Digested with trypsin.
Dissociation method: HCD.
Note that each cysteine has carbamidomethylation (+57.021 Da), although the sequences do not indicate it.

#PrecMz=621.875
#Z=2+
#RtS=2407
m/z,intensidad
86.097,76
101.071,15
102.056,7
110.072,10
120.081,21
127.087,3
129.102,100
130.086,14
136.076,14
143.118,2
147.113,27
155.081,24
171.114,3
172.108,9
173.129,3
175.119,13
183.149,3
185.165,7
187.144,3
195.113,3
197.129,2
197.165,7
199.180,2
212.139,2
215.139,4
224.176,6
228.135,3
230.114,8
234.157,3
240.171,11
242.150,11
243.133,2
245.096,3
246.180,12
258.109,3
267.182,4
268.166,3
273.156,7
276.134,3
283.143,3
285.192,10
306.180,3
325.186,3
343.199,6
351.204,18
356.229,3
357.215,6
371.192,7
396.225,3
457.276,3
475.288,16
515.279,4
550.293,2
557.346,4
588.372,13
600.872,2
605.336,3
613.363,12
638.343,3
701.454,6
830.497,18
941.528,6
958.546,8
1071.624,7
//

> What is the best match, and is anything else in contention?
[Carbamyl]-KIQEILTQVK [0.99]

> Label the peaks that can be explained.
86.097 is L/I immonium, 101.071 is Q immonium, 102.056 is E immonium, 129.102 is y1-H2O, 130.086 is y1-NH3, 147.113 is y1, 172.108 is b1, 187.144 is int(LT-CO), 197.129 is int(LT-H2O), 215.139 is int(LT), 228.135 is int(QV), 230.114 is int(TQ), 242.150 is int(IQ), 243.133 is int(EI), 246.180 is y2, 258.109 is int(QE), 267.182 is b2-H2O, 268.166 is b2-NH3, 285.192 is b2, 325.186 is int(LTQ-H2O), 343.199 is int(LTQ), 356.229 is y3-H2O, 357.215 is y3-NH3, 371.192 is int(IQE), 396.225 is b3-NH3, 457.276 is y4-H2O, 475.288 is y4, 588.372 is y5, 613.363 is prec-NH3(2+), 638.343 is b5-NH3, 701.454 is y6, 830.497 is y7, 941.528 is y8-NH3, 958.546 is y8